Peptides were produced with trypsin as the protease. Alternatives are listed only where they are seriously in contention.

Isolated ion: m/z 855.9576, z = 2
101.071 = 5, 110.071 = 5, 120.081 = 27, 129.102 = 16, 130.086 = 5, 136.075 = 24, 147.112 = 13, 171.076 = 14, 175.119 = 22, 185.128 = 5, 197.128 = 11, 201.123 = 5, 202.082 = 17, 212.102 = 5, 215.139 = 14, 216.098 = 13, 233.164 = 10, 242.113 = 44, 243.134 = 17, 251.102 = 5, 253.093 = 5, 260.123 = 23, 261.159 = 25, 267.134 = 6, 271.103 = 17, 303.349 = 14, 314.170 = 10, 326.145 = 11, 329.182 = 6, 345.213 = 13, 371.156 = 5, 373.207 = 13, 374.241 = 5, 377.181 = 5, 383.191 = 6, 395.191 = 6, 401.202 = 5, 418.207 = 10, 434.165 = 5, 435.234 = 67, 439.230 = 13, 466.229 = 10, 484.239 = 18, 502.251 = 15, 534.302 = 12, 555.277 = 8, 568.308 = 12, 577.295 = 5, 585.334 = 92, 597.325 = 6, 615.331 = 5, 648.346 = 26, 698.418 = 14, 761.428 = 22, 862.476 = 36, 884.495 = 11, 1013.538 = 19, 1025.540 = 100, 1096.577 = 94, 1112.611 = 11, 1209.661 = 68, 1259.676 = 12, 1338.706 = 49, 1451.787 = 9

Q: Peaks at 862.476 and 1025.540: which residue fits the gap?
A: The residue matching the gap of 163.064 is tyrosine (Y), residue mass 163.063.

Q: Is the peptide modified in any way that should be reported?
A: No.

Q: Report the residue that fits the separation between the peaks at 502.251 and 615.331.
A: Spacing 113.080 -> leucine or isoleucine (L/I), residue mass 113.084.

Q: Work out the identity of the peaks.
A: 175.12 is y1, 435.23 is y3, 534.30 is y4, 648.35 is y5, 761.43 is y6, 862.48 is y7, 1025.54 is y8, 1096.58 is y9, 1209.66 is y10, 1338.71 is y11, 1451.79 is y12, 260.12 is b3, 373.21 is b4, 502.25 is b5, 615.33 is b6, 418.21 is y3-NH3, 171.08 is b2-H2O, 242.11 is b3-H2O, 484.24 is b5-H2O, 597.33 is b6-H2O, 345.21 is a4, 185.13 is internal AL, 197.13 is internal VP, 215.14 is internal TL, 243.13 is internal LE, 314.17 is internal ALE, 329.18 is internal TLN, 401.20 is internal SALE, 136.08 is imm. Y

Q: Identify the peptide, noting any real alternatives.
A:
- TSALELAYTLNVPYR	99%
Likely co-fragmented peptide: NSSYFVEWIPNNIK (2+, m/z 855.93): 147.11 is y1, 202.08 is b2, 374.24 is y3, 585.33 is y5, 698.42 is y6, 884.50 is y7, 1013.54 is y8, 1112.61 is y9, 1259.68 is y10